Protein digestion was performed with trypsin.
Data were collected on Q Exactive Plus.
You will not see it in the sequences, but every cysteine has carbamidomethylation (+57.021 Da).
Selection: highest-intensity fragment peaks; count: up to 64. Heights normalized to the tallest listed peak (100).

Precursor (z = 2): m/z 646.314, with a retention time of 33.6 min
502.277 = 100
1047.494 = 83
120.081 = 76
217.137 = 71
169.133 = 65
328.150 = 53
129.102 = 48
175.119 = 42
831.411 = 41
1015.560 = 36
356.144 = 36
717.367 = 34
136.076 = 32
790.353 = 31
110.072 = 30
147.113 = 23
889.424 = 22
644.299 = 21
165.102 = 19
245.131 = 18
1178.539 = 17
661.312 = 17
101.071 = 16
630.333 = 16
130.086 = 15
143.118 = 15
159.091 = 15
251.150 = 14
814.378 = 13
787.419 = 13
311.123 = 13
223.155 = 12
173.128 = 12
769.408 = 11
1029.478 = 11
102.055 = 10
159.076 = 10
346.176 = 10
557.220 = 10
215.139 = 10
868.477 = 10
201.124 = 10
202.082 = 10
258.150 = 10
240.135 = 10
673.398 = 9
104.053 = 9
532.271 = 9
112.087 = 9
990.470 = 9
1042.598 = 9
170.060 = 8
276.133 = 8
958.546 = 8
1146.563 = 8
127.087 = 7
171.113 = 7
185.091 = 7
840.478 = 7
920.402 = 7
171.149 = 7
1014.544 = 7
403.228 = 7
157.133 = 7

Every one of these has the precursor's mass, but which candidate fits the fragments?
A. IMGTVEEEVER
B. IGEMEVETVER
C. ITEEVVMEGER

Candidate A. For the b and y ions, the match counts are 10 for A, 4 for B and 3 for C.

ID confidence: 99%
Marked peaks: 175.119 = y1, 403.228 = y3, 532.271 = y4, 661.312 = y5, 790.353 = y6, 889.424 = y7, 990.470 = y8, 1047.494 = y9, 1178.539 = y10, 245.131 = b2, 1029.478 = y9-H2O, 217.137 = a2, 102.055 = immonium E, 104.053 = immonium M, 112.087 = immonium R-NH3